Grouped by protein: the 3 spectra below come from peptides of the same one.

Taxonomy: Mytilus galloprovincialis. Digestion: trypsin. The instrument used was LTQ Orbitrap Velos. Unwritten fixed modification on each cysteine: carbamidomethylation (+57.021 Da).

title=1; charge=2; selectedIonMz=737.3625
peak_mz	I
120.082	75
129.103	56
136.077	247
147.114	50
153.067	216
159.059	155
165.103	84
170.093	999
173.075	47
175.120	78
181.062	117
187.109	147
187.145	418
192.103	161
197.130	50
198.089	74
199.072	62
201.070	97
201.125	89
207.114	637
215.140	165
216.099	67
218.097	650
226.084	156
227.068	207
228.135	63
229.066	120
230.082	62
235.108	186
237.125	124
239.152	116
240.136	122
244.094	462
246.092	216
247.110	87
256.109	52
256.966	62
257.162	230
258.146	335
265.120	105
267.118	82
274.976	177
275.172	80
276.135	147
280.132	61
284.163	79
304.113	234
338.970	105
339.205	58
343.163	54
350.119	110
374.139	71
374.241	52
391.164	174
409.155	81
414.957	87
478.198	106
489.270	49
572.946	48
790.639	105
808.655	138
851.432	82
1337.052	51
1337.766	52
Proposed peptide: NMYTISFQDVQK - 99%
Peak labels: 218.097 (a(2)); 258.146 (y(2)-NH3); 136.077 (Y immonium); 257.162 (y(2)-H2O); 246.092 (b(2)); 391.164 (int(FQD)); 229.066 (b(2)-NH3); 478.198 (int(SFQD)); 851.432 (y(7)); 409.155 (b(3)); 275.172 (y(2)); 120.082 (F immonium); 129.103 (y(1)-H2O); 343.163 (int(QDV)); 374.241 (y(3)); 147.114 (y(1)); 489.270 (y(4))

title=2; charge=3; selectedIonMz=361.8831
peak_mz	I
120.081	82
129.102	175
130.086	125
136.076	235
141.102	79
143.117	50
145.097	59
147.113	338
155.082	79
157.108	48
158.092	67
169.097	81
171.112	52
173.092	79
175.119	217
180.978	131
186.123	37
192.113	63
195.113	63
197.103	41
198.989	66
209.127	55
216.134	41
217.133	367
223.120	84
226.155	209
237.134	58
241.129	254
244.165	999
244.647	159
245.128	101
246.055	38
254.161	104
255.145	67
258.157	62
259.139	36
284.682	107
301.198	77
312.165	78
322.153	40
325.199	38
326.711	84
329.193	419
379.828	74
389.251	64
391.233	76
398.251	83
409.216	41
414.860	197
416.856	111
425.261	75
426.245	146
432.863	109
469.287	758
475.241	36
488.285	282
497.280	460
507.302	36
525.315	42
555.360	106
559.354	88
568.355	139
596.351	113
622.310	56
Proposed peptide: ATRPAVPFPK - 99%
Peak labels: 244.165 (y(2)); 469.287 (a(5)); 497.280 (b(5)); 329.193 (b(3)); 217.133 (int(PF-CO)); 147.113 (y(1)); 488.285 (y(4)); 226.155 (y(2)-H2O); 129.102 (y(1)-H2O); 244.647 (y(4)(2+)); 426.245 (b(4)); 568.355 (a(6)); 130.086 (y(1)-NH3); 596.351 (b(6)); 254.161 (int(RP)); 245.128 (int(PF)); 398.251 (a(4)); 120.081 (F immonium); 169.097 (int(PA)); 155.082 (b(2)-H2O); 141.102 (int(PA-CO)); 173.092 (b(2)); 312.165 (b(3)-NH3); 301.198 (a(3)); 391.233 (y(3)); 258.157 (int(TR)); 145.097 (a(2)); 171.112 (int(AV)); 143.117 (int(AV-CO)); 409.216 (b(4)-NH3); 325.199 (int(RPA))

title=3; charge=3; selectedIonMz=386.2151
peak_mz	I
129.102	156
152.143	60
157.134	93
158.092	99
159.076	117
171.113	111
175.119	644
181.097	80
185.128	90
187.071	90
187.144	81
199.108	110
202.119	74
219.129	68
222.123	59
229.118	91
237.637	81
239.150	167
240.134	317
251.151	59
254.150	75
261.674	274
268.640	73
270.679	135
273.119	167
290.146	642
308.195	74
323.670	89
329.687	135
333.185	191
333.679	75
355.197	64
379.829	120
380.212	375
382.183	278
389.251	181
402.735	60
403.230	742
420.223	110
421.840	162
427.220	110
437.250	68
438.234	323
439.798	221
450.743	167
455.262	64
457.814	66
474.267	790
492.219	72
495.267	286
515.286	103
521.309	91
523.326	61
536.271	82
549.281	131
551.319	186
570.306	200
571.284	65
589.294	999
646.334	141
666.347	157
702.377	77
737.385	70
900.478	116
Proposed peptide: QKPTLDAIDR - 99%
Peak labels: 589.294 (y(5)); 474.267 (y(4)); 403.230 (y(3)); 175.119 (y(1)); 290.146 (y(2)); 380.212 (p-H2O(3+)); 438.234 (b(4)-NH3); 240.134 (b(2)-NH3); 333.185 (b(6)-H2O(2+)); 551.319 (b(5)-NH3); 273.119 (y(2)-NH3); 239.150 (b(2)-H2O); 450.743 (y(8)(2+)); 666.347 (b(6)-NH3); 159.076 (int(DA-CO)); 900.478 (y(8)); 171.113 (int(PT-CO)); 427.220 (int(PTLD)); 199.108 (int(PT)); 158.092 (y(1)-NH3); 157.134 (int(AI-CO)); 229.118 (int(LD)); 187.071 (int(DA)); 185.128 (int(AI)); 237.637 (y(4)(2+)); 181.097 (int(PT-H2O)); 702.377 (y(6)); 333.679 (b(6)-NH3(2+)); 202.119 (y(3)(2+)); 737.385 (b(7)-NH3); 437.250 (b(4)-H2O); 219.129 (b(4)-H2O(2+)); 571.284 (y(5)-H2O); 455.262 (b(4))

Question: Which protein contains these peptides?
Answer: Transglutaminase-like domain-containing protein (MGAL_10B086807, A0A8B6H439).

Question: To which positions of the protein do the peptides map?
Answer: NMYTISFQDVQK (88-99), QKPTLDAIDR (638-647), ATRPAVPFPK (1203-1212).

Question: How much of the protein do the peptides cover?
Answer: The coverage comes to 32 of 1306 residues, or 2%.